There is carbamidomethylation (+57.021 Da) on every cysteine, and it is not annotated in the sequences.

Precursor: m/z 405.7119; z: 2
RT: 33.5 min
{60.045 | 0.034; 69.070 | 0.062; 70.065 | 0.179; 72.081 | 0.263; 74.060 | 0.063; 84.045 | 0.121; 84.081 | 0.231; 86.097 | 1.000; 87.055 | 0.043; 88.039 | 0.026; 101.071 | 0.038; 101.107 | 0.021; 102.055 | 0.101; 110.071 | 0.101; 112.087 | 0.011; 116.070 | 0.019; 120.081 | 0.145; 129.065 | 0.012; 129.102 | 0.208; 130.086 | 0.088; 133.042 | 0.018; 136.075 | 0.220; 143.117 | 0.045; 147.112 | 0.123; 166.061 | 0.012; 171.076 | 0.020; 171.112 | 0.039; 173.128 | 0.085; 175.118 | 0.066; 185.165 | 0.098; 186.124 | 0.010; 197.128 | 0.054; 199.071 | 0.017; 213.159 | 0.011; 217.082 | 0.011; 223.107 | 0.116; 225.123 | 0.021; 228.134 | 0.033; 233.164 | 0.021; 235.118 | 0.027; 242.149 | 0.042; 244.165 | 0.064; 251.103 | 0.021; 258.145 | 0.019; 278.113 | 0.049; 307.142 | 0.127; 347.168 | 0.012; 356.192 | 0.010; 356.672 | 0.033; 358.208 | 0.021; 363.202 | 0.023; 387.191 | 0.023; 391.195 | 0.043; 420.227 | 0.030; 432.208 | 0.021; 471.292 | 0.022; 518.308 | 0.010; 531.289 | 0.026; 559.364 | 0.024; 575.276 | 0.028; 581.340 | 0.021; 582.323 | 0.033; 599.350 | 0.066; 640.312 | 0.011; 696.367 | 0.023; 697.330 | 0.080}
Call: IGGYICK
Probability: 99%
Not ruled out: none close
PTMs: only the fixed ones
Elemental formula: C36H59N9O10S
Calculated monoisotopic mass: 809.4106 Da
Intensity explained: 51%
Backbone bonds with an ion: 6 of 6
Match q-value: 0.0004
Organism: Mytilus edulis
Neutral mass: 809.409 Da
Peak labels:
84.081	imm(K-17)
86.097	imm(L/I)
101.107	imm(K)
129.102	y1-18
130.086	y1-17
133.042	imm(C(cam))
136.075	imm(Y)
143.117	a2
147.112	y1
171.112	b2
228.134	b3
278.113	int. GGY
307.142	y2
363.202	a4
391.195	b4
420.227	y3
640.312	y5
697.330	y6

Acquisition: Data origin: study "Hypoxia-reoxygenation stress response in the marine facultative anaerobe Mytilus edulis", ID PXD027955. The sample comes from Mytilus edulis. Conditions of this sample: material: digestive gland mitochondria; extract: phosphoprotein enrichment; treatment: normoxic control. Enzyme: trypsin. Instrument: Q Exactive.